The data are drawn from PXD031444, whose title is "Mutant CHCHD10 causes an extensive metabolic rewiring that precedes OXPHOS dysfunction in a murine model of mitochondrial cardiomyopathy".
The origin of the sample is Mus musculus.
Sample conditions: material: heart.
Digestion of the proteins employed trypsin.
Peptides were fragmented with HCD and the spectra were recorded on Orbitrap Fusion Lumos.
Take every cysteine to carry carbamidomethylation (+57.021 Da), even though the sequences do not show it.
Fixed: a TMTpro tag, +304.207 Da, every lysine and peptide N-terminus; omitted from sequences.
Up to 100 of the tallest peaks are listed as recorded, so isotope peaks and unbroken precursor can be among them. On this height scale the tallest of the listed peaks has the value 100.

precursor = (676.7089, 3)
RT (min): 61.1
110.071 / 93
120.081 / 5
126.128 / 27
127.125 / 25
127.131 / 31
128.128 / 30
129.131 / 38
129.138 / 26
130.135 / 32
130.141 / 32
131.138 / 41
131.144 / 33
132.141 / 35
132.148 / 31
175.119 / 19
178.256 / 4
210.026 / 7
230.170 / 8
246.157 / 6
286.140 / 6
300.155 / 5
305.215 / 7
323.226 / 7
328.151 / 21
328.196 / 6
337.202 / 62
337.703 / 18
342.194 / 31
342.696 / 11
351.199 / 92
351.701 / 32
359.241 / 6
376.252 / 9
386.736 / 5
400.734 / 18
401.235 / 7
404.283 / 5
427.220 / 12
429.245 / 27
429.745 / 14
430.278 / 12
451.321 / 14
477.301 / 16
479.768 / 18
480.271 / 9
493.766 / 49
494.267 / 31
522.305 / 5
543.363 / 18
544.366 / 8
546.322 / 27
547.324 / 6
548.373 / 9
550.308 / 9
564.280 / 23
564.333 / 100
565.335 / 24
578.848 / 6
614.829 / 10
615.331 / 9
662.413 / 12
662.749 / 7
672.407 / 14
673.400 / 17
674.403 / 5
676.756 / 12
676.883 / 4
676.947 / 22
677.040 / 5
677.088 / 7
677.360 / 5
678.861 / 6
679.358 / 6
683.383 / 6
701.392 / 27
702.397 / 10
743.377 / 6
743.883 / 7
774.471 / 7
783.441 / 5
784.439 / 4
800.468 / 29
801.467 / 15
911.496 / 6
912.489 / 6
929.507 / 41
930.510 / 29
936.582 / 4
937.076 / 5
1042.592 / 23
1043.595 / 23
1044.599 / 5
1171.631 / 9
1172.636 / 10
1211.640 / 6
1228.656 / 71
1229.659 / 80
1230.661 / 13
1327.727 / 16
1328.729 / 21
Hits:
1) ATSHVGEIEQELALAR - confident
PTMs: only the fixed ones
Precursor mass error: +3.8 ppm
Bonds covered: 15 of 15
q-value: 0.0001
Observed mass: 2027.105 Da
Order not shown by the fragments: none
Fragment annotation: 564.333 b3, 110.071 Imm-H, 351.199 b4++, 1229.659 b9 13C, 1228.656 b9, 493.766 b7++, 131.138 reporter ion, 929.507 y8, 129.131 reporter ion, 132.141 reporter ion, 131.144 reporter ion, 351.701 b4++ 13C, 130.135 reporter ion, 130.141 reporter ion, 127.131 reporter ion, 494.267 b7++ 13C, 342.194 b4-H2O++, 132.148 reporter ion, 128.128 reporter ion, 800.468 b5, 930.510 y8 13C, 546.322 b3-H2O, 126.128 reporter ion, 429.245 b6++, 701.392 b4, 129.138 reporter ion, 127.125 reporter ion, 565.335 b3 13C, 1042.592 y9, 1043.595 y9 13C, 1328.729 y12 13C, 175.119 y1, 400.734 b5++, 543.363 y5, 673.400 a4, 1327.727 y12, 477.301 b2, 801.467 b5 13C, 429.745 b6++ 13C, 672.407 y6, 1230.661 b9 13C2, 430.278 y4, 342.696 b4-H2O++ 13C, 1172.636 y10 13C, 614.829 b9++, 702.397 b4 13C, 1171.631 y10, 550.308 b8++, 615.331 b9++ 13C, 376.252 b1, 544.366 y5 13C, 743.883 b11++ 13C, 401.235 b5++ 13C, 305.215 intact tag, 359.241 y3, 743.377 b11++, 683.383 b4-H2O, 1211.640 y11-NH3, 678.861 b10++, 328.196 y6-NH3++, 912.489 y8-NH3, 911.496 y8-H2O, 286.140 internal-VGE, 679.358 b10++ 13C, 246.157 y2, 547.324 b3-H2O 13C, 300.155 internal-GEI, 783.441 y7-NH3, 674.403 a4 13C, 1044.599 y9 13C2, 784.439 y7-NH3 13C